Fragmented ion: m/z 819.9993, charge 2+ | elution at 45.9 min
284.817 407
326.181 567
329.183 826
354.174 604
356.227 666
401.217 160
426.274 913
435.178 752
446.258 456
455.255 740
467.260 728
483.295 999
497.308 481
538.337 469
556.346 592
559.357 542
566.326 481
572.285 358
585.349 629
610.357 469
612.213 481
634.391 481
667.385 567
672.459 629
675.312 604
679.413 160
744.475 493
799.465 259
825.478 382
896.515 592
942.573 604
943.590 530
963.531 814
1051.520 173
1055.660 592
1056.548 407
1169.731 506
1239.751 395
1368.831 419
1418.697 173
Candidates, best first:
#1 TVAGAALIQAALLSALR [0.90]
Molecular formula: C73H131N21O21
Precursor mass error: +0.7 ppm
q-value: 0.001
Measured neutral mass: 1637.984 Da
Explained peaks:
b4 329.183
y9 942.573
b10 896.515
y10 1055.660
y5 559.357
b7-18 566.326
b9 825.478
b8-18 679.413

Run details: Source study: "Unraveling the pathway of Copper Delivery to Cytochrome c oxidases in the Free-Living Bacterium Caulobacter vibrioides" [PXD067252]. Material from Caulobacter vibrioides NA1000 was analysed. Experimental condition: strain: NA1000; material: whole cells. Proteolysis: trypsin. The mass spectrometer was timsTOF Pro.